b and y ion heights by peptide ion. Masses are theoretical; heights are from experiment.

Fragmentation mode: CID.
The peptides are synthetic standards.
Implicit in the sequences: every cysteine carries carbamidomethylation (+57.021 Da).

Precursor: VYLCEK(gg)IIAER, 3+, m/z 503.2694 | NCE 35
[175.119 10] y1
[244.645 40] y4++
[263.139 120] b2
[301.187 10] y5++
[304.162 40] y2
[375.199 270] y3
[376.223 70] b3
[422.256 60] y6++
[454.221 50] b6++
[486.777 30] y7++
[488.283 500] y4
[510.763 60] b7++
[536.254 20] b4
[566.793 100] y8++
[567.305 170] b8++
[601.367 110] y5
[602.823 40] b9++
[623.335 999] y9++
[665.296 50] b5
[704.866 110] y10++
[907.434 40] b6
[1020.518 40] b7

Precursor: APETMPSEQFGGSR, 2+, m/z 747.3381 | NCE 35
[298.140 20] b3
[376.194 20] y4
[399.187 20] b4
[482.728 40] y9++
[523.262 30] y5
[530.228 130] b5
[548.248 10] y10++
[651.321 30] y6
[711.820 80] y13++
[780.363 20] y7
[867.396 30] y8
[964.448 999] y9
[971.414 20] b9
[1095.489 90] y10
[1196.536 80] y11
[1325.579 30] y12

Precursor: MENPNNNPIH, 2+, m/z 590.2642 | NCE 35
[261.090 270] b2
[269.161 20] y2
[297.653 10] y5++
[366.214 260] y3
[375.133 270] b3
[403.201 130] y7++
[460.223 779] y8++
[472.186 20] b4
[480.257 180] y4
[524.744 50] y9++
[594.299 10] y5
[700.272 70] b6
[708.342 60] y6
[805.395 999] y7
[814.315 120] b7
[911.368 20] b8
[919.438 470] y8
[1024.452 80] b9
[1048.481 40] y9

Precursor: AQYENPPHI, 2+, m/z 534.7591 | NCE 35
[200.103 300] b2
[269.161 20] y2
[363.166 110] b3
[366.214 30] y3
[435.211 50] y7++
[463.266 699] y4
[469.212 50] b8++
[492.209 90] b4
[499.241 50] y8++
[577.309 150] y5
[606.252 320] b5
[703.305 20] b6
[706.352 170] y6
[869.415 999] y7